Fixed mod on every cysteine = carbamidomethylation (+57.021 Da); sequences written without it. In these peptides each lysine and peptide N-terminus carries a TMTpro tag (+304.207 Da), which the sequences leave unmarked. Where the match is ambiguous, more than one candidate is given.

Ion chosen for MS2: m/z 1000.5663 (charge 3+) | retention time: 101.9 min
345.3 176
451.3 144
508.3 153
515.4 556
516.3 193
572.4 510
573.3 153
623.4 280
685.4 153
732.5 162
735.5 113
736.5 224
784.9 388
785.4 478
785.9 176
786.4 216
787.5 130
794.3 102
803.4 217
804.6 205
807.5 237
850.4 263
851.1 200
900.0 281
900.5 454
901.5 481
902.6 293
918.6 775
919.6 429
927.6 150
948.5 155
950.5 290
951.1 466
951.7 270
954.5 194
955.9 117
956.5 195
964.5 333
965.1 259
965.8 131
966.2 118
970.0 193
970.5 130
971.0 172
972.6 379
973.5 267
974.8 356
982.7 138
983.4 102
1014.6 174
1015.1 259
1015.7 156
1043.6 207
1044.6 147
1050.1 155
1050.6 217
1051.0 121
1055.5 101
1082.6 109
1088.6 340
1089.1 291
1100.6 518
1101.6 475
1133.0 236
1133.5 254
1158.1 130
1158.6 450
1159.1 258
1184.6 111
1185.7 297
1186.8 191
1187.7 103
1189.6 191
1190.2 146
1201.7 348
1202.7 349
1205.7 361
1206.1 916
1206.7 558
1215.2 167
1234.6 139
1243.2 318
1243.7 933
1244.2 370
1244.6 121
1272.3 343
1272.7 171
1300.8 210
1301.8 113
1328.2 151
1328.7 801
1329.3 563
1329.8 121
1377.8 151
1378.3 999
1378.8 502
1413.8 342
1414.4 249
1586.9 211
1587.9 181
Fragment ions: {"345.3": "y3 +VAR", "515.4": "y5 +GL", "572.4": "y6 +G", "685.4": "y7 +L", "901.5": "y9 +DT", "972.6": "y10 +A", "1043.6": "y11 +A", "1100.6": "y12 +G", "1201.7": "y13 +T", "1300.8": "y14 +V", "807.5": "y17(2+) +TVL", "964.5": "y21(2+)", "732.5": "b4", "918.6": "b6 +AD", "1185.7": "b9 +PGL", "1586.9": "b14", "850.4": "b15(2+) +L", "900.0": "b16(2+) +V", "950.5": "b17(2+) +T", "1014.6": "b19(2+) +GA", "1050.6": "b20(2+) +A", "1158.1": "b22(2+) +DT", "1215.2": "b23(2+) +L", "1243.7": "b24(2+) +G", "1328.2": "b26(2+) +GL", "1377.8": "b27(2+) +V", "954.5": "y10-H2O", "970.0": "b18-H2O(2+)", "1205.7": "b23-H2O(2+)", "1184.6": "y26(2+) or y13-NH3", "1413.8": "y15 or b28(2+)", "516.3": "y5 iso1", "573.3": "y6 iso1", "902.6": "y9 iso1", "919.6": "b6 iso1", "973.5": "y10 iso1", "1044.6": "y11 iso1", "1186.8": "b9 iso1", "1301.8": "y14 iso1", "1587.9": "b14 iso1"}
Best candidate: QSLVADPGLGSGTVLVTGAADTLGGLVAR
Chance of being right: 0.99
Could also be: none found
Elemental formula: C124[13C]7H224N34[15N]2O43; Calculated mass: 2998.6624 Da; Precursor mass error: +4.9 ppm; Intensity explained: 41%; Protein match: Malonyl CoA-acyl carrier protein transacylase (KY5_7336, A0A291QLK1); Position in protein: 6278-6306; Organism: Streptomyces formicae; Neutral mass: 2998.677 Da; Residues whose order the peaks leave open: Q1-V4, A5-D6, P7-G8, G10-G12, T13-V14, D21-T22, G25-L26, A28-R29

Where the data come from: The material is from Streptomyces formicae. Recorded for this sample: material: whole-cell biomass; medium: SFM agar; time: 5 days growth. Protease: trypsin. Acquisition: CID on Orbitrap Eclipse. Fragment m/z values are accurate only to about 0.5.